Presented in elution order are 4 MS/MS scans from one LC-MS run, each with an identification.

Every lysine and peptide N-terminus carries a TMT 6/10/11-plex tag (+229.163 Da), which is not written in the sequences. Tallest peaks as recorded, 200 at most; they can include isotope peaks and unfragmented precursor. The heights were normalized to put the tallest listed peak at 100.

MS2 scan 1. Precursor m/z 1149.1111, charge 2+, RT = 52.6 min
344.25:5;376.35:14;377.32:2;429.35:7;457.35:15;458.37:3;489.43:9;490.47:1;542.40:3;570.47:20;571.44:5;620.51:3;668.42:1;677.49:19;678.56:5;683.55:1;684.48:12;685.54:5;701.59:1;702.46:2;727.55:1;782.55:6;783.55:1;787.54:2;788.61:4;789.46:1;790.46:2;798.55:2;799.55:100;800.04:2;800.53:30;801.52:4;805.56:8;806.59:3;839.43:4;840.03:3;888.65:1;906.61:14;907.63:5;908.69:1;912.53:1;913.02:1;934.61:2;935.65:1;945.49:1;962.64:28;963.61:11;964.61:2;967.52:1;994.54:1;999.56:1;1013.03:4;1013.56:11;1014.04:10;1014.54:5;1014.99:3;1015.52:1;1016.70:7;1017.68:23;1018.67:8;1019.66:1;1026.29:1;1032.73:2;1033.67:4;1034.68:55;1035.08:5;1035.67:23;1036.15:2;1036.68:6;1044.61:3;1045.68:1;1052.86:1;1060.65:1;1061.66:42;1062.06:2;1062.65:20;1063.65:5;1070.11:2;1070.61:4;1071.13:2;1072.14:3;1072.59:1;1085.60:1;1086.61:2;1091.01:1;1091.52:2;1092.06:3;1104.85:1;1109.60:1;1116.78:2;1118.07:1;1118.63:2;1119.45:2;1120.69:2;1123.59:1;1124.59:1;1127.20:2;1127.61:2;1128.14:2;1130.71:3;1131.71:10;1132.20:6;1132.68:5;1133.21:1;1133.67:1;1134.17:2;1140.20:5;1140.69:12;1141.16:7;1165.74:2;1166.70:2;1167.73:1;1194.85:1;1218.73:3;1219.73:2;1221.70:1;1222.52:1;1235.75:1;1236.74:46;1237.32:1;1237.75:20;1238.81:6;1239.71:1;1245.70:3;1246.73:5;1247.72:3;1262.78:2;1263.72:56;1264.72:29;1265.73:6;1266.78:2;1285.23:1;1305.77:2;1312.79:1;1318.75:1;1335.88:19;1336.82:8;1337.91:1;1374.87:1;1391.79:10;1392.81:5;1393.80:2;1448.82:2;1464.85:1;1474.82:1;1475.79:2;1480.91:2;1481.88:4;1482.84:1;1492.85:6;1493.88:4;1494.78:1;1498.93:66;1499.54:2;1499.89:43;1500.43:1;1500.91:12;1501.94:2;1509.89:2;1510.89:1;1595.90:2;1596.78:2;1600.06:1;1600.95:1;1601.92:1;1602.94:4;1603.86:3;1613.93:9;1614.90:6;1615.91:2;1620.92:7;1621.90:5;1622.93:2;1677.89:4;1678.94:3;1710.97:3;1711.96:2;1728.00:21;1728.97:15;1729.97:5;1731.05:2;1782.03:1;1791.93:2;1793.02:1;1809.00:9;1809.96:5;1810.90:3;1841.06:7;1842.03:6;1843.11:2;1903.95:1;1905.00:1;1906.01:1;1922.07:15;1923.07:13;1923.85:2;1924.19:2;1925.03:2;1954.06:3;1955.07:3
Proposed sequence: NLINDYVSN[Deamidated]QTQGMIK
Reliability: secure, 99%
Explained intensity: 68%
Protein match: Serine protease inhibitor A3K (Serpina3k, P07759)
Order not shown by the fragments: S8-N9
Identified fragments: b1 at 344.25, y1 at 376.35, y1 isotope at 377.32, a2 at 429.35, b2 at 457.35, b2 isotope at 458.37, y2 at 489.43, y2 isotope at 490.47, a3 at 542.40, b3 at 570.47, b3 isotope at 571.44, y3 at 620.51, y4 at 677.49, y4 isotope at 678.56, b4 at 684.48, b4 isotope at 685.54, b5-NH3 at 782.55, b5-NH3 isotope at 783.55, y5-H2O at 787.54, y5-NH3 at 788.61, y5-NH3 isotope at 789.46, b5 at 799.55, y5 at 805.56, y5 isotope at 806.59, y6 at 906.61, y6 isotope at 907.63, b6 at 962.64, b6 isotope at 963.61, y7-H2O at 1016.70, y7-NH3 at 1017.68, y7-NH3 isotope at 1018.67, a7 at 1033.67, y7 at 1034.68, b7-NH3 at 1044.61, b7-NH3 isotope at 1045.68, b7 at 1061.66, b8-H2O at 1130.71, b8-NH3 or y8-H2O at 1131.71, prec-H2O++ at 1140.20, y9-H2O at 1218.73, y9 at 1236.74, b9-H2O at 1245.70, b9-NH3 at 1246.73, b9-NH3 isotope at 1247.72, b9 at 1263.72, b9 isotope at 1264.72, y10 at 1335.88, y10 isotope at 1336.82, b10 at 1391.79, b10 isotope at 1392.81, y11-H2O at 1480.91, y11-NH3 at 1481.88, y11-NH3 isotope at 1482.84, b11 at 1492.85, b11 isotope at 1493.88, y11 at 1498.93, y12-NH3 at 1596.78, b12-H2O at 1602.94, y12 at 1613.93, y12 isotope at 1614.90, b12 at 1620.92, b12 isotope at 1621.90, b13 at 1677.89, b13 isotope at 1678.94, y13-NH3 at 1710.97, y13-NH3 isotope at 1711.96, y13 at 1728.00, y13 isotope at 1728.97, b14 at 1809.00, b14 isotope at 1809.96, y14 at 1841.06, y14 isotope at 1842.03, b15 at 1922.07, b15 isotope at 1923.07, y15 at 1954.06, y15 isotope at 1955.07

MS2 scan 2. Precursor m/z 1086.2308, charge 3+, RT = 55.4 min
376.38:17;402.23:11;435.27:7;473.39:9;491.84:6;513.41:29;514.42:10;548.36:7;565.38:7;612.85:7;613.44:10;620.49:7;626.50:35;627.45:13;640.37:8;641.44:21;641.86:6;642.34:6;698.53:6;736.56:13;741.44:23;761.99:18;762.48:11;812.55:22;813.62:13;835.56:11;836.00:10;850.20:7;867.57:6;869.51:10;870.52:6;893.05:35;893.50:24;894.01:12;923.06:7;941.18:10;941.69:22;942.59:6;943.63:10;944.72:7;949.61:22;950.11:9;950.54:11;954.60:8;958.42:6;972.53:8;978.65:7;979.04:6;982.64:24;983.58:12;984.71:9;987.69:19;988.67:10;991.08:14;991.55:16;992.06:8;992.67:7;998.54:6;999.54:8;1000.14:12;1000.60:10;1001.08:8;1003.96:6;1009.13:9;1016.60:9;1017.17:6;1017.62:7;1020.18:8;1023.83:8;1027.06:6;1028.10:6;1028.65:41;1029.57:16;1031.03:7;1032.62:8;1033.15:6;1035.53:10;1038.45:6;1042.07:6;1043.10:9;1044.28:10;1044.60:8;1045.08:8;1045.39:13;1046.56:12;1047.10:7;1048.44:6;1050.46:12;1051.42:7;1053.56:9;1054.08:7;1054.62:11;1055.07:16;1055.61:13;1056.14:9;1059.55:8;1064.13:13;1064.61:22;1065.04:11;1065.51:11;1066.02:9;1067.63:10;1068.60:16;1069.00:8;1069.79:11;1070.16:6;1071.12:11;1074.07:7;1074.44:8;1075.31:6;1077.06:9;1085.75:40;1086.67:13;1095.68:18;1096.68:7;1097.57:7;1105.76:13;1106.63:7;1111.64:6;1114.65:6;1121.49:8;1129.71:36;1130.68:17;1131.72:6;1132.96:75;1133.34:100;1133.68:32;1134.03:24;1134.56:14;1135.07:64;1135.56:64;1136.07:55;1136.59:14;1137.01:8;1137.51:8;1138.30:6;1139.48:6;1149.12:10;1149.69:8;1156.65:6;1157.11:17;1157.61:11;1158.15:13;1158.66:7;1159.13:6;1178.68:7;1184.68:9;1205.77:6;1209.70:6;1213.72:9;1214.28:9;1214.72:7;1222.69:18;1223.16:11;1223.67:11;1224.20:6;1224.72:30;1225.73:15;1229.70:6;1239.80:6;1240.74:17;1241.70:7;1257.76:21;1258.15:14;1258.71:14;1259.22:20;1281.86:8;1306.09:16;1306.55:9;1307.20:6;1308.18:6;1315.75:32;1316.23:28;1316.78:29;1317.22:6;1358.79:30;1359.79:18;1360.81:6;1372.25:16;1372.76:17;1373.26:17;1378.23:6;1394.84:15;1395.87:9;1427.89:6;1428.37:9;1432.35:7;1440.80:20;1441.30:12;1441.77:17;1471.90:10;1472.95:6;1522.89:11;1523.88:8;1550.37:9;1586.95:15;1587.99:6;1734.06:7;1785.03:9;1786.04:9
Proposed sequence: GDTHTQILEGLQFN[Deamidated]LTQTSEADIHK at M+1
Reliability: probable, 85%
Other candidates: another sequence or form (outside chance, 15%)
Explained intensity: 36%
Order not shown by the fragments: G1-D2, T3-H4, T5-Q6, A21-D22
Identified fragments: y1 at 376.38, b2 at 402.23, b6++ at 435.27, b7++ at 491.84, y2 at 513.41, y2 isotope at 514.42, b8++ at 548.36, b9++ at 612.85, y3 at 626.50, y3 isotope at 627.45, b4 at 640.37, b10++ at 641.44, b5 or y4 at 741.44, b12++ at 761.99, y5 at 812.55, y5 isotope at 813.62, b13++ at 835.56, y13++ at 867.57, b6 at 869.51, b6 isotope at 870.52, b14++ at 893.05, y6 at 941.69, y6 isotope at 942.59, b15++ at 949.61, b7 at 982.64, b7 isotope at 983.58, b16++ at 1000.14, y16++ at 1016.60, y7 at 1028.65, y7 isotope at 1029.57, b17++ at 1064.13, a8 at 1067.63, b8 at 1095.68, b8 isotope at 1096.68, y8-H2O at 1111.64, b18++ at 1114.65, y8 at 1129.71, y8 isotope at 1130.68, b20++ at 1222.69, b9 at 1224.72, b9 isotope at 1225.73, y9-H2O at 1239.80, y9-NH3 at 1240.74, y9-NH3 isotope at 1241.70, y9 at 1257.76, y20++ or b21++ at 1258.15, b10 at 1281.86, b22++ at 1315.75, y10 at 1358.79, y10 isotope at 1359.79, b23++ at 1372.25, b11 at 1394.84, b11 isotope at 1395.87, y23++ at 1427.89, b24++ at 1440.80, y11 at 1471.90, y11 isotope at 1472.95, b12 at 1522.89, b12 isotope at 1523.88, y12 at 1586.95, y12 isotope at 1587.99, y13 at 1734.06, b14 at 1785.03, b14 isotope at 1786.04

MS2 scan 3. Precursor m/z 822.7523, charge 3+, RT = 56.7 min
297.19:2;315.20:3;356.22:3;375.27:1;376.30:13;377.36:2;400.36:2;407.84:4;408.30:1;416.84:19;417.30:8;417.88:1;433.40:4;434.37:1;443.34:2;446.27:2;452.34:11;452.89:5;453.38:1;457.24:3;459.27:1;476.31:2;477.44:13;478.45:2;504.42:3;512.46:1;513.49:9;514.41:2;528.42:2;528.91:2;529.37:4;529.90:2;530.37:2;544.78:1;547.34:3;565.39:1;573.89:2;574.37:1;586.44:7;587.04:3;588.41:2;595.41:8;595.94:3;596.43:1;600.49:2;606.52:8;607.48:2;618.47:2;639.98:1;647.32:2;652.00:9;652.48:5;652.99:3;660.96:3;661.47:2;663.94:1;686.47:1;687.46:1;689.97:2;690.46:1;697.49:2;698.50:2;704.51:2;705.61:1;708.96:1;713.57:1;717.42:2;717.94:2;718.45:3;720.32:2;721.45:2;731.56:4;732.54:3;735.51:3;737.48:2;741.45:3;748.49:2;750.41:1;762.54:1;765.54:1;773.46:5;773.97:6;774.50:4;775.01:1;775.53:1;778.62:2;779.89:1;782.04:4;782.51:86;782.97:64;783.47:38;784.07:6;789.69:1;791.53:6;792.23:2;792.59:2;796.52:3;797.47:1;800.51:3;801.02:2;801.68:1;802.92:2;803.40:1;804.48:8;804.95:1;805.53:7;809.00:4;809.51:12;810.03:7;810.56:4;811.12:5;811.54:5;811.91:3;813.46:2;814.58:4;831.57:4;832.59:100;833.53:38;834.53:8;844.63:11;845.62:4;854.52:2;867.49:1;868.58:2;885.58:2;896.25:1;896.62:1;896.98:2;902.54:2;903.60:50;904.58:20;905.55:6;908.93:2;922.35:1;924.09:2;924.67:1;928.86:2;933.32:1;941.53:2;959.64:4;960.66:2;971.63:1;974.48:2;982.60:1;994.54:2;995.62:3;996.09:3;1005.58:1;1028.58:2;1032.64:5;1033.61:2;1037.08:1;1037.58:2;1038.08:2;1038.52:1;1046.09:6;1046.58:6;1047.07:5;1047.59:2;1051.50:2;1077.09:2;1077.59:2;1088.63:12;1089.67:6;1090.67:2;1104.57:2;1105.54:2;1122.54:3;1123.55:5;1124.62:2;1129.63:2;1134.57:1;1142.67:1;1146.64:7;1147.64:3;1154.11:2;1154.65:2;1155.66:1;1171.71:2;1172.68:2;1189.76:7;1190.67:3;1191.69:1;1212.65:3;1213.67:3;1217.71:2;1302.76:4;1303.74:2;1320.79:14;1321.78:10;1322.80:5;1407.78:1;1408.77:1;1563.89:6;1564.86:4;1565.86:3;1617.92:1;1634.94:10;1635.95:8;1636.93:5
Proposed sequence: AVISMLN[Deamidated]ETMNEAPEETK
Reliability: probable, 95%
Explained intensity: 54%
Protein match: Excitatory amino acid transporter 2 (Slc1a2, P43006)
Order not shown by the fragments: A1-V2
Identified fragments: y1 at 376.30, y1 isotope at 377.36, b2 at 400.36, y5++ at 416.84, y6++ at 452.34, y2 at 477.44, y2 isotope at 478.45, b3 at 513.49, b3 isotope at 514.41, b9++ at 595.41, b4 at 600.49, y3 at 606.52, y3 isotope at 607.48, b10-H2O++ at 652.00, b10++ at 660.96, b11++ at 717.94, b5 at 731.56, y4 at 735.51, b12++ at 782.51, y5-H2O at 814.58, y5 at 832.59, y5 isotope at 833.53, b6 at 844.63, b6 isotope at 845.62, y13++ at 868.58, y6-H2O at 885.58, y6 at 903.60, y6 isotope at 904.58, b7 at 959.64, b7 isotope at 960.66, b16++ at 995.62, y7 at 1032.64, y7 isotope at 1033.61, b17++ at 1046.09, b8 at 1088.63, b8 isotope at 1089.67, y8-NH3 at 1129.63, y8 at 1146.64, y8 isotope at 1147.64, b9-H2O at 1171.71, b9-H2O isotope at 1172.68, b9 at 1189.76, b9 isotope at 1190.67, b10-H2O at 1302.76, b10 at 1320.79, b10 isotope at 1321.78, b12 at 1563.89, b12 isotope at 1564.86, b13 at 1634.94, b13 isotope at 1635.95

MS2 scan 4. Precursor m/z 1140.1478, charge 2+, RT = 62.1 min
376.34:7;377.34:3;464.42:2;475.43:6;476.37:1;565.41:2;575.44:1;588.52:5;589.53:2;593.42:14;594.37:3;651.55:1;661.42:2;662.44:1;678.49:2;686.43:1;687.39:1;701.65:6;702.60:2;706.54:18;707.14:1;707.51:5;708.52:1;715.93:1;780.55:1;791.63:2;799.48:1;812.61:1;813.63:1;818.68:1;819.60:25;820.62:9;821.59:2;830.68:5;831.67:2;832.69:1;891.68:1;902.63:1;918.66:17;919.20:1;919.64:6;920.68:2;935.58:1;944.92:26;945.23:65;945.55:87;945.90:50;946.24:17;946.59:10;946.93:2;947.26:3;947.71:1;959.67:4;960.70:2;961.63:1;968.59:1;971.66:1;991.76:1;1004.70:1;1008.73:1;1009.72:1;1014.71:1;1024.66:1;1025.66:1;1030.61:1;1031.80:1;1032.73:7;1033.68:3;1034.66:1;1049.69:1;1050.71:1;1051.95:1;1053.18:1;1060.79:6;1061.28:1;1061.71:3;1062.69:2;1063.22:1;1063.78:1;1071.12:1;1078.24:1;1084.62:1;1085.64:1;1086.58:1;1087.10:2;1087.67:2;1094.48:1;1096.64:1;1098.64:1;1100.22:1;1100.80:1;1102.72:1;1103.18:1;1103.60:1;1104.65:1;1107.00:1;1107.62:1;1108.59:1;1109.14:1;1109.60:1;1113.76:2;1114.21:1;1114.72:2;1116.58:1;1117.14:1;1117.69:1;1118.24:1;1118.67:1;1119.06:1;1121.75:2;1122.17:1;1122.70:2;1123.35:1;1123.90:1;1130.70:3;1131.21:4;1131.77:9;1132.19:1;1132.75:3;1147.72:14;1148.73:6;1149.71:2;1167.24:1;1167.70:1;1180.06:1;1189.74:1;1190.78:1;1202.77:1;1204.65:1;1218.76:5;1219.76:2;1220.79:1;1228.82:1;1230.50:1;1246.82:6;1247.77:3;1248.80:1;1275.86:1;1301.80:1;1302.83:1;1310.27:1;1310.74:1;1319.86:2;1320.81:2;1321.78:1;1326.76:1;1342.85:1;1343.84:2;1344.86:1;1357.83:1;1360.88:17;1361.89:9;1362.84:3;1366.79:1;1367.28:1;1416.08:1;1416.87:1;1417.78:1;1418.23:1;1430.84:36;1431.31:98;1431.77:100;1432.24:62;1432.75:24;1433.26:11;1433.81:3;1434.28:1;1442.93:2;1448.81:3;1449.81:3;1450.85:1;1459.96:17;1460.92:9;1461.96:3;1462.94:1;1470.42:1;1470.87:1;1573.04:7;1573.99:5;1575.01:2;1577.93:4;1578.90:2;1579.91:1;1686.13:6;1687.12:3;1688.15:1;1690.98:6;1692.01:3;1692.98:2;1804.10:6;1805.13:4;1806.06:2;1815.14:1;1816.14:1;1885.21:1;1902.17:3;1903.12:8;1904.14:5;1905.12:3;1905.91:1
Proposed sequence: FSELIVNN[Deamidated]ATEELLVK at M+1
Reliability: probable, 90%
Explained intensity: 43%
Protein match: Prosaposin (Psap, Q61207)
Order not shown by the fragments: S2-E3
Identified fragments: y1 at 376.34, b1 at 377.34, y2 at 475.43, y2 isotope at 476.37, a3 at 565.41, y3 at 588.52, y3 isotope at 589.53, b3 at 593.42, b3 isotope at 594.37, a4 at 678.49, y4 at 701.65, y4 isotope at 702.60, b4 at 706.54, a5 at 791.63, b5 at 819.60, b5 isotope at 820.62, y5 at 830.68, y5 isotope at 831.67, b6 at 918.66, y6 at 959.67, y6 isotope at 960.70, b7 at 1032.73, b7 isotope at 1033.68, y7 at 1060.79, y8-H2O at 1113.76, y8 at 1131.77, b8 at 1147.72, b8 isotope at 1148.73, b9 at 1218.76, b9 isotope at 1219.76, y9 at 1246.82, y9 isotope at 1247.77, b10 at 1319.86, b10 isotope at 1320.81, y10-NH3 at 1343.84, y10-NH3 isotope at 1344.86, y10 at 1360.88, y10 isotope at 1361.89, b11-H2O at 1430.84, b11-NH3 at 1431.77, y11-NH3 at 1442.93, b11 at 1448.81, b11 isotope at 1449.81, y11 at 1459.96, y11 isotope at 1460.92, y12 at 1573.04, y12 isotope at 1573.99, b12 at 1577.93, b12 isotope at 1578.90, y13 at 1686.13, y13 isotope at 1687.12, b13 at 1690.98, b13 isotope at 1692.01, b14 at 1804.10, b14 isotope at 1805.13, y15 at 1902.17, b15 at 1903.12, b15 isotope at 1904.14

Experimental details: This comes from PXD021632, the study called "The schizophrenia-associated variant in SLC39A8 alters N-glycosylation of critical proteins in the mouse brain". The sample was sourced from Mus musculus. Conditions of this sample: material: cerebral cortex; time: adult; extract: N-glycopeptides (HILIC and multi-lectin enrichment, PNGase F deglycosylated); fraction: 9. The protease used was trypsin. Measured on Orbitrap Fusion Lumos (CID). Fragment masses are of low resolution, good to about 0.5 m/z.